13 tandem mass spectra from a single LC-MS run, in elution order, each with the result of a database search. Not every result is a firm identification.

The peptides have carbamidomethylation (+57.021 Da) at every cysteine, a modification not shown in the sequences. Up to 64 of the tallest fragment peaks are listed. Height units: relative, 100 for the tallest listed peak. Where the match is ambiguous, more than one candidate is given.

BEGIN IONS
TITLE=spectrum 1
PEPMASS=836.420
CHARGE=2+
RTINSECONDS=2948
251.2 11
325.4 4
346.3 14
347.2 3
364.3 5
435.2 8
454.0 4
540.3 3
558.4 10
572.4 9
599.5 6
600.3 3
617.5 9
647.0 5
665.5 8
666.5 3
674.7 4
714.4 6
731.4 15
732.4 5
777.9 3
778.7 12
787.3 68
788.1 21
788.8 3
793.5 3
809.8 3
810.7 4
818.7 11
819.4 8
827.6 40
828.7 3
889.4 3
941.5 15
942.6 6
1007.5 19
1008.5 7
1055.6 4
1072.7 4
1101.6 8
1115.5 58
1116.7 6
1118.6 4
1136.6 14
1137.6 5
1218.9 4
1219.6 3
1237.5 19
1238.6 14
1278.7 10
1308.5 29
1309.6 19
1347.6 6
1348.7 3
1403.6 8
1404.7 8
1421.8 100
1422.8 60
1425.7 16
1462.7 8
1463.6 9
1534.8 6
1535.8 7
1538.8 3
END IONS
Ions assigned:
251.2,b2
325.4,y3
346.3,b3-H2O
364.3,b3
435.2,b4
599.5,y5-H2O
617.5,y5
665.5,b6
666.5,b6 isotope
714.4,y6-NH3
731.4,y6
732.4,y6 isotope
827.6,precursor-H2O²⁺
941.5,b8
942.6,b8 isotope
1007.5,y8
1008.5,y8 isotope
1055.6,b9
1118.6,y9-H2O
1136.6,y9
1137.6,y9 isotope
1218.9,b10
1219.6,y10-H2O
1237.5,y10
1238.6,y10 isotope
1308.5,y11
1309.6,y11 isotope
1347.6,b11
1348.7,b11 isotope
1403.6,y12-H2O
1404.7,y12-H2O isotope
1421.8,y12
1422.8,y12 isotope
1462.7,b12
1463.6,b12 isotope
1534.8,y13
Matches:
#1 HIIATEYLNYEDGK[Label:13C(6)], 0.99
Protein match: Methionine--tRNA ligase, cytoplasmic (Mars1, Q68FL6); Taxon: Mus musculus

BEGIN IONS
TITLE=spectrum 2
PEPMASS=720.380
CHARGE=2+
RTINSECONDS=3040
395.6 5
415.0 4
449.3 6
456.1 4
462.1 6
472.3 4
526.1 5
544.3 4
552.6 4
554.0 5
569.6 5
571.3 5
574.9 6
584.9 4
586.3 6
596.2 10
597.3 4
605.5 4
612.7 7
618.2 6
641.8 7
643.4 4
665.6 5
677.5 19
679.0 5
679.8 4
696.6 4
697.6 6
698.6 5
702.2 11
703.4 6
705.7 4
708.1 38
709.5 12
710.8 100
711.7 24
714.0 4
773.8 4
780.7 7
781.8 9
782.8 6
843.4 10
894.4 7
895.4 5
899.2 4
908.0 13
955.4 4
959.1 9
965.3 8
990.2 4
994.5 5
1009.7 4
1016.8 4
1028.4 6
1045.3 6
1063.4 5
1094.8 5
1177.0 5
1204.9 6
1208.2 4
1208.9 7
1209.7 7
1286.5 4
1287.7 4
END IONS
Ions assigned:
781.8,y7
894.4,y8
895.4,y8 isotope
1209.7,y11
Matches:
#1 MVNSNLASVEELK[Label:13C(6)], 0.90
Protein match: Pyruvate dehydrogenase E1 component subunit alpha, somatic form, mitochondrial (Pdha1, P35486); Taxon: Mus musculus

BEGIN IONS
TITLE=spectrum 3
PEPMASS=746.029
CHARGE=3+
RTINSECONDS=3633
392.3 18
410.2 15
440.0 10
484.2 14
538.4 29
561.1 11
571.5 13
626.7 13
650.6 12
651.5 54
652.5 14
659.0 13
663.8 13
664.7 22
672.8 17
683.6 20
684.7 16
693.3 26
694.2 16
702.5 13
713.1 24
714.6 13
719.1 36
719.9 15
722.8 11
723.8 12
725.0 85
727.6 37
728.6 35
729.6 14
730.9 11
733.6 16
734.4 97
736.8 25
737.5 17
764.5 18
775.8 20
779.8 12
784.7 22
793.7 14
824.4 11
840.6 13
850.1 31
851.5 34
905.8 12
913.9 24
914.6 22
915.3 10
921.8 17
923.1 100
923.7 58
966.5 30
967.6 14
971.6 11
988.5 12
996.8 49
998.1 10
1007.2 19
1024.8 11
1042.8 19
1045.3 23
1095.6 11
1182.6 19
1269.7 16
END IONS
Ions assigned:
392.3,b3 or y4-H2O
410.2,y4
538.4,y5
571.5,b11²⁺
651.5,y6
652.5,y6 isotope
693.3,b13²⁺
702.5,b6
736.8,b14²⁺
764.5,y7
793.7,b15²⁺
850.1,b16²⁺
851.5,y8
913.9,b17²⁺ or y18-H2O²⁺
923.1,y18²⁺
966.5,y9
971.6,b18²⁺
996.8,y19²⁺
1007.2,b19²⁺
1042.8,b20²⁺
1045.3,y20²⁺
1095.6,y10
1182.6,y11
1269.7,y12
Matches:
#1 M[Oxidation]PFPVNHGASSEDSLLQDAAK[Label:13C(6)], 0.99
Protein match: Ubiquitin carboxyl-terminal hydrolase isozyme L1 (Uchl1, Q9R0P9); Taxon: Mus musculus

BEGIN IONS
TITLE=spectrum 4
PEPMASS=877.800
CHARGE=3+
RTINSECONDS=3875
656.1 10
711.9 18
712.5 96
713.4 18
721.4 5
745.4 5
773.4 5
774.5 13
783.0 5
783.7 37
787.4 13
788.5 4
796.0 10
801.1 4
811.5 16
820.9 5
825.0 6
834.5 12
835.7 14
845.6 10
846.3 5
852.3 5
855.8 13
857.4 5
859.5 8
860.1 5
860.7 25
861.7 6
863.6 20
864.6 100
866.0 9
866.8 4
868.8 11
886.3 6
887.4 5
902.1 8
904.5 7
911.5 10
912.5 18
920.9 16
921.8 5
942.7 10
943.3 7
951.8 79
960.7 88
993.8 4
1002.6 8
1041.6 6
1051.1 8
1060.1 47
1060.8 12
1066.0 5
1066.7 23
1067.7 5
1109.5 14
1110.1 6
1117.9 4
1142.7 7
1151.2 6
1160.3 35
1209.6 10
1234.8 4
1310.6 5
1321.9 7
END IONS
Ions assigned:
656.1,y12²⁺
712.5,y6
713.4,y6 isotope
745.4,b14²⁺
774.5,b7-NH3 or y15-H2O²⁺
783.7,y15²⁺
796.0,b15²⁺
811.5,y7
860.7,b16²⁺
864.6,y16²⁺
904.5,b8
911.5,b17²⁺
912.5,y8
920.9,y17²⁺
951.8,b18-H2O²⁺
960.7,b18²⁺
1002.6,y18²⁺
1041.6,y9
1060.1,y19²⁺
1066.7,b9
1067.7,b9 isotope
1142.7,y10
1160.3,y21²⁺
1209.6,y22²⁺
1234.8,b11
1310.6,y12
1321.9,b12
Matches:
#1 VNVTVDYIR[Label:13C(6)]PASPATETVPAFSER[Label:13C(6)], 0.99
Protein match: Staphylococcal nuclease domain-containing protein 1 (Snd1, Q78PY7); Taxon: Mus musculus

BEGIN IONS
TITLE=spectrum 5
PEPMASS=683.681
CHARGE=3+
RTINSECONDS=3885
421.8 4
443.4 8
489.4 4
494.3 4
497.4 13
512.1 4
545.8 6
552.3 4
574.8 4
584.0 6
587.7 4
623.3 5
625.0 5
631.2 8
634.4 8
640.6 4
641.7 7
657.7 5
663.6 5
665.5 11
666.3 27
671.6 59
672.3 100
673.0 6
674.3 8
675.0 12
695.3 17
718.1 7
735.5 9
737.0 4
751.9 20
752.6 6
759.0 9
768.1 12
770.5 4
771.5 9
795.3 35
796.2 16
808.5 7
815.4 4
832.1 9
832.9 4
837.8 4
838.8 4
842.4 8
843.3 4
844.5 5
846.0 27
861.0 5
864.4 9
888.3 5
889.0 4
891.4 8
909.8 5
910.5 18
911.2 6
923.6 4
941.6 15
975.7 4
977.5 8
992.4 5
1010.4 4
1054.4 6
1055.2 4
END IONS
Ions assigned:
497.4,y4
634.4,y5
695.3,y12²⁺
735.5,y6
751.9,y13²⁺
768.1,b14-H2O²⁺
771.5,b7-H2O
795.3,y14²⁺
846.0,y15²⁺
864.4,y7
910.5,y16²⁺
941.6,b9-H2O
977.5,y8
Matches:
#1 QTETSLEAVLLETHPCSK[Label:13C(6)], 0.99
Protein match: Proteasome assembly chaperone 1 (Psmg1, Q9JK23); Taxon: Mus musculus

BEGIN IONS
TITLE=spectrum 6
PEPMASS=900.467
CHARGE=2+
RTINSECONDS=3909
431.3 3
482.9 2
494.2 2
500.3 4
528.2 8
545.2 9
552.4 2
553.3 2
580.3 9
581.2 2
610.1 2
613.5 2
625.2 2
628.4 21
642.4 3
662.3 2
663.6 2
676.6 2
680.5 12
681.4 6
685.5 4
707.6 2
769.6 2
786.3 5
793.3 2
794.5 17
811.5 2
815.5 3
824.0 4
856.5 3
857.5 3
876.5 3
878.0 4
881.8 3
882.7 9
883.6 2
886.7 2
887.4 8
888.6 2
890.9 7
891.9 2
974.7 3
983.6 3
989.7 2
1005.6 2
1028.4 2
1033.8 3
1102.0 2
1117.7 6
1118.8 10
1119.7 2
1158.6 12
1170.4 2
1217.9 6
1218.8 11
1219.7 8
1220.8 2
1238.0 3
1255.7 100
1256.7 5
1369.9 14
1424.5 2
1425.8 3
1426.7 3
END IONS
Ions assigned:
431.3,b4
494.2,y4
528.2,b5-NH3
545.2,b5
625.2,b6-NH3
628.4,y11²⁺
642.4,b6
685.5,y12²⁺
786.3,y6
794.5,y14²⁺
887.4,y7
974.7,y8
1158.6,y10
1255.7,y11
1256.7,y11 isotope
1369.9,y12
Matches:
#1 VLFANPPSSTYEEALR[Label:13C(6)], 0.99
Protein match: Regulator of microtubule dynamics protein 1 (Rmdn1, Q9DCV4); Taxon: Mus musculus

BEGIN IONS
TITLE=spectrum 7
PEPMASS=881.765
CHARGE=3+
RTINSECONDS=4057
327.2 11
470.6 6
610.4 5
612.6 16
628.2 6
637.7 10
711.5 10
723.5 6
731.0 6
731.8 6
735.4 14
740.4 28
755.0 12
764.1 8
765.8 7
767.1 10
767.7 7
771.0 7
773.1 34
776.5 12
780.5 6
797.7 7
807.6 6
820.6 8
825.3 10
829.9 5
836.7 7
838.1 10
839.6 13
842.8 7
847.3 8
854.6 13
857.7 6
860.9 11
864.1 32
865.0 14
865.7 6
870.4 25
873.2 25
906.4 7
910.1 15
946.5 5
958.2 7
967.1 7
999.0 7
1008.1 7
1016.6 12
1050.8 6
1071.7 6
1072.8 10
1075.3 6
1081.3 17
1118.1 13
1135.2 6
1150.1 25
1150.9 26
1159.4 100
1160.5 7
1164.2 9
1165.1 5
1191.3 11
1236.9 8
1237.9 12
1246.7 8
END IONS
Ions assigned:
327.2,y3
612.6,y6
711.5,y7
740.4,y13²⁺
755.0,b14-H2O²⁺
764.1,b14²⁺
797.7,y15²⁺
825.3,y8
854.6,y16²⁺
910.1,b16²⁺
967.1,b17²⁺
1016.6,b18²⁺
1081.3,b19²⁺
1150.1,b21-H2O²⁺
1159.4,b21²⁺
Matches:
#1 HVWLGETINGGSQFEYNVEGVSSK[Label:13C(6)], 0.80

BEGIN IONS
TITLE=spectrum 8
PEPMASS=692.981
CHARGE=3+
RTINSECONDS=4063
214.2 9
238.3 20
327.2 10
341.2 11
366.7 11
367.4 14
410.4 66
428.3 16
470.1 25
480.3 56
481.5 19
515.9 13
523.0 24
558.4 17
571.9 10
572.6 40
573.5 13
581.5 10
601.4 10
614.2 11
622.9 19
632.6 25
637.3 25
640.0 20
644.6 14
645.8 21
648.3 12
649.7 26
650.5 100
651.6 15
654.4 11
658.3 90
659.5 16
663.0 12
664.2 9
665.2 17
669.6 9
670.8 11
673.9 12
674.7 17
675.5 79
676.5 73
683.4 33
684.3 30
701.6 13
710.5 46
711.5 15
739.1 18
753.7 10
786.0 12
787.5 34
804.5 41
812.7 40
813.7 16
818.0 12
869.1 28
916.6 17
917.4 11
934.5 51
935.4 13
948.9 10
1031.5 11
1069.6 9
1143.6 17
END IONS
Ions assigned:
341.2,y2
470.1,y3
572.6,b10²⁺
581.5,y9²⁺
601.4,y4
645.8,b11²⁺
658.3,y5
659.5,y5 isotope
663.0,y10²⁺
701.6,b12-H2O²⁺
710.5,b12²⁺
739.1,b13²⁺
787.5,y6
804.5,b14²⁺
869.1,b15²⁺
916.6,b8 or y7-H2O
934.5,y7
935.4,y7 isotope
948.9,b16²⁺
1143.6,b10
Matches:
#1 THNSALEYNIFEGMECR[Label:13C(6)], 0.99
Protein match: Dihydropyrimidinase-related protein 2 (Dpysl2, O08553); Taxon: Mus musculus

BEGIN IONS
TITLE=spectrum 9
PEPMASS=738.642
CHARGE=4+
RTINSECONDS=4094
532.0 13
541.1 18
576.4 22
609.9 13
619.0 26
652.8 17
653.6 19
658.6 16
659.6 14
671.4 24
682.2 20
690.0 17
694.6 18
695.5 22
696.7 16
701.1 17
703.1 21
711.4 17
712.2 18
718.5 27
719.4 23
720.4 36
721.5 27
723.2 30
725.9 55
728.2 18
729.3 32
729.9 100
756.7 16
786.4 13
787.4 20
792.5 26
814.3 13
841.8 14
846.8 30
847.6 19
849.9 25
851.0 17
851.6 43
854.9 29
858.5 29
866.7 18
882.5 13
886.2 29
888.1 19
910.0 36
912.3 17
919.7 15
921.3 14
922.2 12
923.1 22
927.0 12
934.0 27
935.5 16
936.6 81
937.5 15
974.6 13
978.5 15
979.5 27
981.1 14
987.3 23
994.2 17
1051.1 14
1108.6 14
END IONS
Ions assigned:
576.4,y6
690.0,b13²⁺
720.4,y13²⁺
851.6,y8
858.5,y16²⁺
923.1,y17²⁺
936.6,b17²⁺
979.5,y9 or y18²⁺
987.3,b18²⁺
1051.1,b19²⁺
1108.6,b20²⁺
Matches:
#1 K[Label:13C(6)]AEEIVNGM[Oxidation]IEAAK[Label:13C(6)]PVYTQDCPLAAAK[Label:13C(6)], 0.99
Protein match: Alanine--tRNA ligase, cytoplasmic (Aars1, Q8BGQ7); Taxon: Mus musculus

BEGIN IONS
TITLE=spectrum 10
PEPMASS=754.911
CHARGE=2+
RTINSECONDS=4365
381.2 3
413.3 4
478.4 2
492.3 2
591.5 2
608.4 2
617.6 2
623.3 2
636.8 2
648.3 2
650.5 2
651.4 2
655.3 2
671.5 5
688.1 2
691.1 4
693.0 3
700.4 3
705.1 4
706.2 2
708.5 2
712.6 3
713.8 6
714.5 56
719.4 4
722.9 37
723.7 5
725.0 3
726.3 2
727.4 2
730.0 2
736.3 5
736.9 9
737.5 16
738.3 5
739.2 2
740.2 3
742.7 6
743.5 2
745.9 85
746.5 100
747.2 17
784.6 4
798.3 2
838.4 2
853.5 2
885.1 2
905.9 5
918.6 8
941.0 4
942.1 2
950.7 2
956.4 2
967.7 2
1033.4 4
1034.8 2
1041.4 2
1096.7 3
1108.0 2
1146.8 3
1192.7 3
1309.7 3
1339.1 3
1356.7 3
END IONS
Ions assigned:
413.3,y3
591.5,b5
671.5,y5
691.1,y11²⁺
745.9,precursor-H2O²⁺
784.6,y6
918.6,y7
1096.7,b9
1146.8,y9
1192.7,b10-NH3
1309.7,y10
1356.7,b11
Matches:
#1 QAYIDK[Label:13C(6)]LEELM[Oxidation]K[Label:13C(6)], 0.99
Protein match: Heat shock protein 105 kDa (Hsph1, Q61699); Taxon: Mus musculus

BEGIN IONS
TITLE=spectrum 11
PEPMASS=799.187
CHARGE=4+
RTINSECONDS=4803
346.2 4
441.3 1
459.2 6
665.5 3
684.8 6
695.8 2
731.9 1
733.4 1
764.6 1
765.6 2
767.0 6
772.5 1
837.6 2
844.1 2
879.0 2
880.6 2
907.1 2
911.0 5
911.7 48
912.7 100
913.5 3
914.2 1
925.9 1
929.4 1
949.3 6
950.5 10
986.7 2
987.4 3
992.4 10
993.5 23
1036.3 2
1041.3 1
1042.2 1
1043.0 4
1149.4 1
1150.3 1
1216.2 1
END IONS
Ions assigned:
346.2,b3
459.2,b4
665.5,y6
764.6,y7
912.7,y25³⁺
950.5,y26³⁺
993.5,y27³⁺
1043.0,y19²⁺
Matches:
#1 TDELPQLVTLPHPNLHGPEILDVPSTVQK[Label:13C(6)], 0.90
Protein match: Fibronectin (Fn1, P11276); Taxon: Mus musculus

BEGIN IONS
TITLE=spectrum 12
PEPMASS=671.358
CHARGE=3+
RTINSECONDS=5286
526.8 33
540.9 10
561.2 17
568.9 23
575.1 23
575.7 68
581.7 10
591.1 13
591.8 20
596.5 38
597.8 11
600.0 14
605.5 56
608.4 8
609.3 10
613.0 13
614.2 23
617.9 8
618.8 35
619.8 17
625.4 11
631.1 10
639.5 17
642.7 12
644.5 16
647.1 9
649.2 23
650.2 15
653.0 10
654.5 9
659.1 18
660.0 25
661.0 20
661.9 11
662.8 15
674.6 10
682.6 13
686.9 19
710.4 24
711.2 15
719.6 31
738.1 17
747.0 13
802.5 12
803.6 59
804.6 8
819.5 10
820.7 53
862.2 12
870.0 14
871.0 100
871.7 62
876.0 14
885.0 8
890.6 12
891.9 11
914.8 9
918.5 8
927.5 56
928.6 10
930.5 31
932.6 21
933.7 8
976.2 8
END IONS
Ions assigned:
575.7,y5
596.5,b10-H2O²⁺
605.5,b10²⁺
618.8,y15³⁺
674.6,y6
682.6,y11²⁺
719.6,b12²⁺
747.0,y12²⁺
803.6,y7
804.6,y7 isotope
820.7,y13²⁺
871.0,y14²⁺
927.5,y15²⁺
930.5,b16²⁺
932.6,y8
Matches:
#1 ASITFEHM[Oxidation]FEEVPIVIK[Label:13C(6)], 0.98
Protein match: Eukaryotic translation initiation factor 3 subunit H (Eif3h, Q91WK2); Taxon: Mus musculus

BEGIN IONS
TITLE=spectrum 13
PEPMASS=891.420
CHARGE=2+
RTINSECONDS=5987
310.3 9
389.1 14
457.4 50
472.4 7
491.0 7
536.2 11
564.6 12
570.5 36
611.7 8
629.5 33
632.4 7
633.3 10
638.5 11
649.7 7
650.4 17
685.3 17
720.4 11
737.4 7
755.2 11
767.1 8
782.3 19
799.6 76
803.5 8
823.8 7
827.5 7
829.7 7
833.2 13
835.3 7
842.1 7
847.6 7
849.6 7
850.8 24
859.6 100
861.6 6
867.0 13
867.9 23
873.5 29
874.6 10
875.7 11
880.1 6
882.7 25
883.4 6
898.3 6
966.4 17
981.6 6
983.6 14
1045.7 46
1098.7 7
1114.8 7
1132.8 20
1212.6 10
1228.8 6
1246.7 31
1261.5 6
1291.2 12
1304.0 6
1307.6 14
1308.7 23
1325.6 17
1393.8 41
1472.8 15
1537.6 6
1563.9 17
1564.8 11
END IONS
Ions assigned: -
Matches: unidentified

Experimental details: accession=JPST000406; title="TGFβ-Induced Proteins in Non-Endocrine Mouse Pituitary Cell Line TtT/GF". Sample source (organism): Mus musculus. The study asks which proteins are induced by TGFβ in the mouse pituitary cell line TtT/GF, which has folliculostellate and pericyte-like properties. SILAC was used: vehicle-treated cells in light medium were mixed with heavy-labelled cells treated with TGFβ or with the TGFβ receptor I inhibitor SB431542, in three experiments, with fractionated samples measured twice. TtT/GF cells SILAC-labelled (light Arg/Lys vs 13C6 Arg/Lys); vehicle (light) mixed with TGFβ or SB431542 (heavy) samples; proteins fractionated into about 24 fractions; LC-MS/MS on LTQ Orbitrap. The proteins underwent trypsin digestion. The measurements were made on LTQ Orbitrap. The fragment scans are low resolution (about ±0.5 m/z).